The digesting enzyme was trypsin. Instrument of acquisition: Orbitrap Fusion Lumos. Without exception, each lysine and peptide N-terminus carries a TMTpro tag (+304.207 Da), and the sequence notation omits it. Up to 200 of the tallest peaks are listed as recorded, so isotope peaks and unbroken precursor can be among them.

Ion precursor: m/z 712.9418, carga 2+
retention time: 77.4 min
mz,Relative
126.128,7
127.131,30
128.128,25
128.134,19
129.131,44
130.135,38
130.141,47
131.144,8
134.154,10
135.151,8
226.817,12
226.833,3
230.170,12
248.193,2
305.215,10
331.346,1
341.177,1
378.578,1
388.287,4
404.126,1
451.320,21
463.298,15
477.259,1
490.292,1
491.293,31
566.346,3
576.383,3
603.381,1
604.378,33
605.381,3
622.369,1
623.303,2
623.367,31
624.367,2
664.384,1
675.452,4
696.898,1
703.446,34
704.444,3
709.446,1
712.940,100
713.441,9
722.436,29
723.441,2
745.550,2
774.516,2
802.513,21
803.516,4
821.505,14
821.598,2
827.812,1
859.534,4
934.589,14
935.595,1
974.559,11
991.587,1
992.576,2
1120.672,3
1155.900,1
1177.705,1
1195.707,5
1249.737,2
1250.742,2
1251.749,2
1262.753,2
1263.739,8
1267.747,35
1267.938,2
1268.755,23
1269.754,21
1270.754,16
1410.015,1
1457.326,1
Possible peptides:
* WLVVGDK (99%)
Chemical formula: C55[13C]14H111N11[15N]4O16; Precursor error: +0.4 ppm; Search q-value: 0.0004; Precursor neutral mass: 1423.869 Da; Stretches of unproven order: none
Peak annotations:
y1 +K 451.320
y2 +D 566.346
y3 +G 623.367
y4 +V 722.436
y5 +V 821.505
y6 +L 934.589
b1 +W 491.293
b2 +L 604.378
b3 +V 703.446
b4 +V 802.513
b5 +G 859.534
b6 +D 974.559
a1 463.298
a2 576.383
a3 675.452
a4 774.516
parent²⁺ 712.940
cleaved tag 305.215
reporter 126.128
reporter 127.131
reporter 128.128
reporter 128.134
reporter 129.131
reporter 130.135
reporter 130.141
reporter 131.144
reporter 134.154
reporter 135.151
b2 M+1 605.381
y3 M+1 624.367
b3 M+1 704.444
parent²⁺ M+1 713.441
y4 M+1 723.441
b4 M+1 803.516
y6 M+1 935.595